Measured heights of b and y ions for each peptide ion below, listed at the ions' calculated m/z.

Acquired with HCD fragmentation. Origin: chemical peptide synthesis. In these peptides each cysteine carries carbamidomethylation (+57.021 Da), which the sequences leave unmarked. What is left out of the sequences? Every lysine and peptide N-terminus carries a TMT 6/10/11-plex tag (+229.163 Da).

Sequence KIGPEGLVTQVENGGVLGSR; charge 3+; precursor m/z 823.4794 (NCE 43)
175.1190 20 y1+
262.1510 3 y2+
294.2177 16 b1++
319.1725 10 y3+
350.7597 8 b2++
379.2704 21 b3++
427.7968 4 b4++
432.2565 9 y4+
492.3181 42 b5++
520.8289 100 b6++
531.3250 2 y5+
577.3709 45 b7++
587.4281 33 b1+
588.3464 4 y6+
626.9051 15 b8++
645.3679 12 y7+
677.4290 6 b9++
700.5121 10 b2+
741.4583 3 b10++
757.5336 7 b3+
759.4108 20 y8+
888.4534 17 y9+
983.6290 5 b5+
987.5218 11 y10+
1040.6505 10 b6+
1115.5803 5 y11+
1153.7345 5 b7+
1216.6281 10 y12+
1252.8030 2 b8+
1315.6964 3 y13+

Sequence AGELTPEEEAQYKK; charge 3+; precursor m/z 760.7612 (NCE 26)
301.2073 22 b1+
376.2757 22 y1+
448.8021 11 y3++
487.2714 33 b3+
512.8314 22 y4++
548.3500 56 y5++
600.3555 22 b4+
612.8713 33 y6++
677.3926 33 y7++
701.4031 67 b5+
733.5336 22 y2+
790.4402 100 y9++
840.9641 33 y10++
896.5970 22 y3+
897.5061 33 y11++
927.4985 22 b7+
953.0039 22 b13++
962.0274 11 y12++
990.5381 33 y13++
1056.5410 22 b8+
1185.5836 22 b9+

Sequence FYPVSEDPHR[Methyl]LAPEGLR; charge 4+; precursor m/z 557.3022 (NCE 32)
175.1190 3 y1+
286.1635 4 y5++
345.2245 5 y3+
377.2386 10 b1+
387.2280 8 y10+++
463.2825 2 y8++
474.2671 1 y4+
491.2559 2 b10+++
497.5952 2 y13+++
531.8120 4 y9++
540.3019 100 b2+
552.6296 1 b12+++
562.9689 1 y15+++
571.3198 12 y5+
580.3384 77 y10++
637.3547 2 b3+
637.8518 11 y11++
642.3569 2 y6+
702.3731 11 y12++
736.4232 10 b4+
745.8892 72 y13++
755.4410 1 y7+
795.4233 7 y14++
823.4551 2 b5+
843.9497 2 y15++
1067.5247 2 b7+

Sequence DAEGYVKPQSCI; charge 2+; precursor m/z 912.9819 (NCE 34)
292.1326 6 y2+
345.1971 60 b1+
379.1646 6 y3+
416.2343 22 b2+
507.2232 2 y4+
545.2769 39 b3+
602.2983 21 b4+
604.2759 38 y5+
611.3476 100 b7++
659.8740 5 b8++
723.9033 31 b9++
765.3616 33 b5+
767.4193 15 b10++
847.4346 14 b11++
864.4301 29 b6+
961.5338 21 y6+
1060.6022 6 y7+
1221.6880 14 b7+
1223.6655 2 y8+
1280.6870 8 y9+
1409.7296 3 y10+
1480.7667 5 y11+

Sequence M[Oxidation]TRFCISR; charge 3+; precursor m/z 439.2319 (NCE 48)
175.1190 100 y1+
262.1510 49 y2+
268.1365 2 y4++
317.6808 4 b3++
341.6707 1 y5++
375.2350 38 y3+
377.2056 4 b1+
419.7213 84 y6++
470.2451 16 y7++
478.2533 1 b2+
535.2657 40 y4+
682.3341 32 y5+

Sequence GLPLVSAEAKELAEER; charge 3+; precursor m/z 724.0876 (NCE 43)
175.1190 52 y1+
287.1917 82 b1+
304.1616 56 y2+
400.2757 100 b2+
433.2041 4 y3+
497.3285 8 b3+
504.2412 9 y4+
552.3165 3 y7++
587.8351 12 y8++
610.4125 50 b4+
617.3253 20 y5+
652.3564 4 y9++
687.8749 4 y10++
709.4810 16 b5+
712.9475 5 b10++
731.3910 9 y11++
746.3679 8 y6+
777.4688 13 b11++
780.9252 7 y12++
796.5130 6 b6+
834.0108 3 b12++
837.4672 3 y13++
867.5501 3 b7+
869.5294 3 b13++
885.9936 24 y14++
934.0507 3 b14++
942.5356 2 y15++
996.5927 4 b8+
998.5720 4 b15++
1067.6299 3 b9+
1103.6259 3 y7+
1174.6630 5 y8+
1303.7056 3 y9+
1374.7427 2 y10+
1461.7747 7 y11+
1560.8430 2 y12+
1673.9271 1 y13+

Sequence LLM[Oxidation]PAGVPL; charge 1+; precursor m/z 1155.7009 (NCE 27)
229.1547 2 y2+
343.2543 5 b1+
456.3383 13 b2+
553.3344 8 y6+
603.3737 37 b3+
700.3698 2 y7+
771.4636 9 b5+
828.4851 14 b6+
927.5535 100 b7+

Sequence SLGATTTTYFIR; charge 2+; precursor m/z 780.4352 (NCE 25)
175.1190 100 y1+
288.2030 12 y2+
317.2022 81 b1+
430.2863 80 b2+
435.2714 9 y3+
487.3078 25 b3+
558.3448 24 b4+
598.3348 8 y4+
659.3926 20 b5+
699.3824 9 y5+
760.4402 14 b6+
800.4301 8 y6+
861.4879 8 b7+
901.4778 15 y7+
962.5356 17 b8+
1002.5255 18 y8+
1073.5626 13 y9+
1125.5989 12 b9+
1130.5841 35 y10+
1243.6681 17 y11+
1385.7513 11 b11+

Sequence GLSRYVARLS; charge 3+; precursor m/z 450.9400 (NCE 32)
106.0499 16 y1+
219.1339 9 y2+
287.1917 14 b1+
322.2081 57 b4++
354.7056 3 y6++
375.2350 5 y3+
400.2757 46 b2+
403.7397 11 b5++
432.7561 4 y7++
446.2722 95 y4+
453.2740 45 b6++
476.2722 5 y8++
487.3078 31 b3+
488.7925 36 b7++
532.8142 8 y9++
545.3406 72 y5+
566.8431 4 b8++
708.4039 100 y6+

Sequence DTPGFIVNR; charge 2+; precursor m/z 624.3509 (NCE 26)
175.1190 68 y1+
289.1619 11 y2+
345.1971 100 b1+
388.2303 5 y3+
401.7321 4 y7++
446.2448 72 b2+
501.3144 7 y4+
600.3190 14 b4+
705.4042 5 y6+
747.3875 63 b5+
802.4570 94 y7+
860.4716 84 b6+
903.5047 98 y8+
959.5400 50 b7+
1073.5829 54 b8+

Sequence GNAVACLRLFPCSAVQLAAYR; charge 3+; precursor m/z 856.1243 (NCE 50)
175.1190 90 y1+
287.1917 24 b1+
338.1823 10 y2+
401.2346 49 b2+
409.2194 6 y3+
472.2717 100 b3+
480.2565 12 y4+
536.3002 15 b8++
571.3401 77 b4+
592.8422 7 b9++
593.3406 9 y5+
642.3773 54 b5+
666.3764 21 b10++
714.9028 3 b11++
721.3992 7 y6+
794.9181 7 b12++
802.4079 27 b6+
820.4676 6 y7+
838.4341 8 b13++
873.9527 8 b14++
891.5047 7 y8+
915.4919 9 b7+
978.5367 8 y9+
1138.5674 6 y10+
1235.6201 13 y11+
1382.6885 4 y12+